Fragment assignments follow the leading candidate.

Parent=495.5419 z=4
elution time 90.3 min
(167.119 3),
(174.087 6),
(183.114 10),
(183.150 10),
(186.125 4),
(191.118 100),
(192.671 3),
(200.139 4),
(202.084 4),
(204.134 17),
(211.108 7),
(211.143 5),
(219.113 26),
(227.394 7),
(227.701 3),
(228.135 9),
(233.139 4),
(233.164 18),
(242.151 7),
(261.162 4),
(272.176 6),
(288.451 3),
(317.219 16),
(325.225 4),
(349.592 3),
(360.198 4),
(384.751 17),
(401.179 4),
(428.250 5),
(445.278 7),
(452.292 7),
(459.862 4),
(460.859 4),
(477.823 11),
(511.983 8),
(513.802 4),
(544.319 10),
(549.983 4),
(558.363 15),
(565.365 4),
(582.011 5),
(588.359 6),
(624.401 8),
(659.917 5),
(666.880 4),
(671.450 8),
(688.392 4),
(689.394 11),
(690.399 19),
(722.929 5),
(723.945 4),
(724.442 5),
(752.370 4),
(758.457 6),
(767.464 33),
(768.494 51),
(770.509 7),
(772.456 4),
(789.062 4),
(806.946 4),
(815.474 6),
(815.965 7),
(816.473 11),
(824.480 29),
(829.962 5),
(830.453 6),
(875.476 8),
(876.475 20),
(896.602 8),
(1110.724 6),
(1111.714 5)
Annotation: 204.134 [y2 +GK] | 317.219 [y3 +I] | 445.278 [y4 +Q] | 558.363 [y5 +I] | 671.450 [y6 +I] | 768.494 [y7 +P] | 384.751 [y7^2] | 896.602 [y8 +K] | 1110.724 [y10 +TL] | 624.401 [y11^2 +H] | 659.917 [y12^2 +A] | 723.945 [y13^2 +Q] | 767.464 [y14^2 +S] | 511.983 [y14^3] | 824.480 [y15^2 +N] | 549.983 [y15^3] | 219.113 [b2 +AF] | 186.125 [y2-H2O] | 428.250 [y4-NH3] | 758.457 [y14-H2O^2] | 815.474 [y15-H2O^2] | 815.965 [y15-NH3^2] | 191.118 [a2] | 174.087 [internal NS-CO] | 183.150 [internal PI-CO] | 200.139 [internal LN-CO] | 202.084 [internal NS] | 211.143 [internal PI] | 228.135 [internal LN] | 233.164 [internal FL-CO] | 242.151 [internal IQ] | 261.162 [internal FL] | 401.179 [internal NSQA] | 724.442 [y13^2 13C] | 816.473 [y15-NH3^2 13C]
Assignment: AFLNSQAHTLKPIIQIGK (prob. 99%)
Mods: none
Share of listed intensity explained: 68%
Protein's organism: Streptococcus pneumoniae
Precursor neutral mass: 1978.138 Da
Order not shown by the fragments: A1-F2, T9-L10, G17-K18

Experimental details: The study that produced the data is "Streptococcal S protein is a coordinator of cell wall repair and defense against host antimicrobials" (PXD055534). Sampled organism(s): Streptococcus pneumoniae D39. Recorded for this sample: strain: D39; material: cell lysate; medium: C+Y medium; time: exponential phase (OD600 0.2); extract: GFP-Trap pull-down. Proteins were proteolysed with trypsin. Instrument of acquisition: Orbitrap Exploris 480.